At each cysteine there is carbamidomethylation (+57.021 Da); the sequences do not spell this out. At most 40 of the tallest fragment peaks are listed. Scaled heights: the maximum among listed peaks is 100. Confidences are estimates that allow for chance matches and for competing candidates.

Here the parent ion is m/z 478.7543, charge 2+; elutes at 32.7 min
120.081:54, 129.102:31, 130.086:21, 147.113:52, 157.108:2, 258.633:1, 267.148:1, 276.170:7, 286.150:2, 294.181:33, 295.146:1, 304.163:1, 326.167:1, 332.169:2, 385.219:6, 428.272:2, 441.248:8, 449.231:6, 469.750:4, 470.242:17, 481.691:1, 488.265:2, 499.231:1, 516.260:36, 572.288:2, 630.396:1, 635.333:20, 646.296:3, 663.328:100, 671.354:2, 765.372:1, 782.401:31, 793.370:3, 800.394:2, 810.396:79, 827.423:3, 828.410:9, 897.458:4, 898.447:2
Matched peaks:
y_1+: 147.113
y_2+: 294.181
y_3+: 441.248
y_4+: 572.288
y_5+: 671.354
y_6+: 800.394
b_2+: 286.150
b_3+: 385.219
b_4+: 516.260
b_4++: 258.633
b_5+: 663.328
b_5++: 332.169
b_6+: 810.396
y_1-H2O+: 129.102
y_1-NH3+: 130.086
y_2-H2O+: 276.170
b_4-NH3+: 499.231
b_5-NH3+: 646.296
b_6-NH3+: 793.370
a_4+: 488.265
a_5+: 635.333
a_6+: 782.401
precursor-H2O++: 469.750
precursor-NH3++: 470.242
int. FF-CO: 267.148
int. FF: 295.146
imm(F): 120.081
Best hit: REVMFFK (99%)
Modified residues: none; Monoisotopic mass: 955.4950 Da; Precursor error: -1.0 ppm; Order not fixed by the main ion series: none

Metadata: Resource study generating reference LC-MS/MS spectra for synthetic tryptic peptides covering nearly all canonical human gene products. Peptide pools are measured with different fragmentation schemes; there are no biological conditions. The sample: run type: standard. Peptides were fragmented with HCD. The sample consists of synthetic peptides.